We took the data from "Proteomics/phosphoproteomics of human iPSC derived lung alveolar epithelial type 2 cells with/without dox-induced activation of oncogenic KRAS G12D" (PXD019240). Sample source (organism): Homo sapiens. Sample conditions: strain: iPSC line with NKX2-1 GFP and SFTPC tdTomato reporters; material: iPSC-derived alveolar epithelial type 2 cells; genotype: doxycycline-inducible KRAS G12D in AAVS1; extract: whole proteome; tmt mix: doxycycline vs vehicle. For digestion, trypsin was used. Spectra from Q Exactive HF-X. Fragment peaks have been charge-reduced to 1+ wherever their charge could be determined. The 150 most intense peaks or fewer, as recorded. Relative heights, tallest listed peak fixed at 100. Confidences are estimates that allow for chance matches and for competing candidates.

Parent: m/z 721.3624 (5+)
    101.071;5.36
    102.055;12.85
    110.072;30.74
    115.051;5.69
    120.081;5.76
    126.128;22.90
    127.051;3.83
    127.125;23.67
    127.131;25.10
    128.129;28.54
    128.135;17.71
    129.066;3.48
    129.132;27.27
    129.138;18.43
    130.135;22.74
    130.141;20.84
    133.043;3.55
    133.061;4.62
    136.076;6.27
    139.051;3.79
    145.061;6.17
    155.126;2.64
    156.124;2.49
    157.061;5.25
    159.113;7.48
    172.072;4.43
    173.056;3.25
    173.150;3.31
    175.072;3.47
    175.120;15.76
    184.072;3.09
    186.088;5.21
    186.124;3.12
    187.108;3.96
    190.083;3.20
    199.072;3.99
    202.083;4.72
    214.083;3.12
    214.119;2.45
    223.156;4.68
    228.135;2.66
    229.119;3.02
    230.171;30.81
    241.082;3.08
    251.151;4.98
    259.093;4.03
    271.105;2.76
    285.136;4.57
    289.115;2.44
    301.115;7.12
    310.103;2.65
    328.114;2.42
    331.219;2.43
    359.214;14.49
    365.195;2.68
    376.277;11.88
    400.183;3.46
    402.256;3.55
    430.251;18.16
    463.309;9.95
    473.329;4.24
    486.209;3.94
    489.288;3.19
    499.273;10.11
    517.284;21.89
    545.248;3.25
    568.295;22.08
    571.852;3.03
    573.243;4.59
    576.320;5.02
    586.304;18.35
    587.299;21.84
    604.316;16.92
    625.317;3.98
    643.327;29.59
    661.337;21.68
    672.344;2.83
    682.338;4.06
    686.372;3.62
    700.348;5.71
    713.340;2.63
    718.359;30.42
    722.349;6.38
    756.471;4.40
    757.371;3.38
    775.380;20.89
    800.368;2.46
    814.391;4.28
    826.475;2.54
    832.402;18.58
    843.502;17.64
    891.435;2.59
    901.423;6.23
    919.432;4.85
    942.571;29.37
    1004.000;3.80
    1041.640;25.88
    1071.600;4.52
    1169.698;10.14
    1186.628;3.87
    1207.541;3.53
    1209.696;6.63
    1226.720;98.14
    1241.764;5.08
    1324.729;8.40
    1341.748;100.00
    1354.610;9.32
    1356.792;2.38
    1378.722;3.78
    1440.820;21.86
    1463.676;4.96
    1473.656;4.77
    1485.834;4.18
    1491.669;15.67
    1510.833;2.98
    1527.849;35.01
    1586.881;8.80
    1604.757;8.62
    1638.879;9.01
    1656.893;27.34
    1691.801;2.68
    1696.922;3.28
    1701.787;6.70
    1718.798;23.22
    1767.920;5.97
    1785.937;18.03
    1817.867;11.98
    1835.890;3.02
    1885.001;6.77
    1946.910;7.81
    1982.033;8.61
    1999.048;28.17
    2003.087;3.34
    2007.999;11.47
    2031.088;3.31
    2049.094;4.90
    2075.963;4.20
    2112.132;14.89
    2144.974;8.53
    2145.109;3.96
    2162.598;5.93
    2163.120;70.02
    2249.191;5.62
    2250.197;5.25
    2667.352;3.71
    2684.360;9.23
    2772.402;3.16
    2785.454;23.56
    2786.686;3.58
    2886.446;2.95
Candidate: [TMT6plex]-EASSGGGGSSSNFHINVEESVDGQVVSSHK[TMT6plex]R
How sure: 0.99
PTMs: a TMT 6/10/11-plex tag on the N-terminus and a TMT 6/10/11-plex tag on K30; Molecular formula: C144[13C]8H242N44[15N]2O55; Theoretical neutral mass: 3601.7763 Da; Error: -0.2 ppm; Share of listed intensity explained: 79%; Backbone bonds with an ion: 26 of 30; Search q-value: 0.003; Protein match: Keratin, type I cytoskeletal 15 (KRT15, P19012); Residues: 424-454; Stretches of unproven order: S10-N12, S28-K30
Fragment ions: 175.12 (y1), 756.47 (y4), 843.50 (y5), 942.57 (y6), 1041.64 (y7), 1169.70 (y8), 1226.72 (y9), 1341.75 (y10), 1440.82 (y11), 1527.85 (y12), 1656.89 (y13), 1785.94 (y14), 1885.00 (y15), 1999.05 (y16), 2112.13 (y17), 2249.19 (y18), 2684.36 (y22), 359.21 (b1), 430.25 (b2), 517.28 (b3), 604.32 (b4), 661.34 (b5), 718.36 (b6), 775.38 (b7), 832.40 (b8), 919.43 (b9), 1207.54 (b12), 1354.61 (b13), 1491.67 (b14), 1604.76 (b15), 1718.80 (b16), 1817.87 (b17), 1946.91 (b18), 2075.96 (b19), 826.48 (y5-NH3), 1209.70 (y9-NH3), 1324.73 (y10-NH3), 1510.83 (y12-NH3), 1638.88 (y13-H2O), 1767.92 (y14-H2O), 1982.03 (y16-NH3), 2667.35 (y22-NH3), 499.27 (b3-H2O), 586.30 (b4-H2O), 643.33 (b5-H2O), 700.35 (b6-H2O), 757.37 (b7-H2O), 814.39 (b8-H2O), 901.42 (b9-H2O), 1473.66 (b14-H2O), 2144.97 (b20-H2O), 331.22 (a1), 402.26 (a2), 489.29 (a3), 576.32 (a4), 891.44 (a9), 1463.68 (a14), 115.05 (int(GG)), 127.05 (int(SG-H2O)), 145.06 (int(SG)), 157.06 (int(SS-H2O)), 159.11 (int(SV-CO)), 172.07 (int(GGG)), 173.06 (int(DG)), 175.07 (int(SS)), 184.07 (int(SN-H2O)), 186.09 (int(GQ)), 186.12 (int(NV-CO)), 187.11 (int(SV)), 202.08 (int(SN)), 214.12 (int(NV)), 223.16 (int(HI-CO)), 228.14 (int(IN)), 229.12 (int(VE)), 241.08 (int(EE-H2O)), 251.15 (int(HI)), 259.09 (int(EE)), 271.11 (int(SSN-H2O)), 285.14 (int(FH)), 289.12 (int(SSN)), 301.12 (int(DGQ)), 365.20 (int(HIN)), 400.18 (int(VDGQ)), 486.21 (int(SNFH)), 101.07 (imm(Q)), 102.06 (imm(E)), 110.07 (imm(H)), 120.08 (imm(F)), 230.17 (cleaved tag), 126.13 (reporter), 127.13 (reporter), 127.13 (reporter), 128.13 (reporter), 128.14 (reporter), 129.13 (reporter), 129.14 (reporter), 130.14 (reporter), 130.14 (reporter), 2250.20 (y18 isotope)